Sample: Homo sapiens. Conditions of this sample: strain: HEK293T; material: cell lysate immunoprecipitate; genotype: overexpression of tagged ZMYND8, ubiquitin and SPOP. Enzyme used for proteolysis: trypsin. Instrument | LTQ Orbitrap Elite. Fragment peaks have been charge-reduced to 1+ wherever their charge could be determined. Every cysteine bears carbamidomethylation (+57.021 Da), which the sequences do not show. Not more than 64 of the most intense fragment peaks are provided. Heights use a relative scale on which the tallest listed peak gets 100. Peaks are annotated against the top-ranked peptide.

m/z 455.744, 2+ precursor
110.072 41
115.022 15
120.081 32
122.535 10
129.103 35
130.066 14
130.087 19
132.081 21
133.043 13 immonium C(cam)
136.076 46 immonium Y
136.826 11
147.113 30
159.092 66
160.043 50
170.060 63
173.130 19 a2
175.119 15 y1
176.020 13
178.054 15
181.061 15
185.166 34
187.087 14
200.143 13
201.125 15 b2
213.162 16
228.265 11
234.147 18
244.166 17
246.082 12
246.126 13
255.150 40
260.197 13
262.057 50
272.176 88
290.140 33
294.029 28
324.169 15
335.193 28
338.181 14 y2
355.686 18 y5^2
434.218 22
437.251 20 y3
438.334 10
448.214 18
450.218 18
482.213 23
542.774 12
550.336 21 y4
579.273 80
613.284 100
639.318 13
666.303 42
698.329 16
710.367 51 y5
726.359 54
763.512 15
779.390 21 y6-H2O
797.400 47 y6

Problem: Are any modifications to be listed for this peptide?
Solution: Negative.

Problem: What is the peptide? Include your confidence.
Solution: LSCLVYR
Assignment confidence: 99%

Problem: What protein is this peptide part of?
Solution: Enhancer of rudimentary homolog (ERH, P84090), residues 67 to 73.

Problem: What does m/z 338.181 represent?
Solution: You are looking at y2 at m/z 338.181, which corresponds to the last 2 residues (YR), charge 1+.

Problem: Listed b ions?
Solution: b2.